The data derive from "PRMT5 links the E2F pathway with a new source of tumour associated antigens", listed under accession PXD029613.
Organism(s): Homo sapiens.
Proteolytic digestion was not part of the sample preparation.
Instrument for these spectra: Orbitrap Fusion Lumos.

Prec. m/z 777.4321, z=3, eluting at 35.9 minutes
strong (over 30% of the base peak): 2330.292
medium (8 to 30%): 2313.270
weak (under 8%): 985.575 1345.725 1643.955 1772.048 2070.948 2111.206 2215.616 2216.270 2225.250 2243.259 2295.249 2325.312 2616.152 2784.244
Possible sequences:
1. NRRFVNVVPTFGKKKGPNANS (prob. 90%)
Modified residues: none; Elemental formula: C103H168N34O28; Monoisotopic mass: 2329.2767 Da; Precursor error: -1.0 ppm; Share of listed intensity explained: 81%; Bonds covered: 5 of 20; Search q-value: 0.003; Organism: Homo sapiens; Stretches of unproven order: N1-V8, P9-K14, G16-A19
Explained peaks:
y13 1345.725
b8 985.575
b14 1643.955
b15 1772.048
b19 2111.206
b20 2225.250
prec 2330.292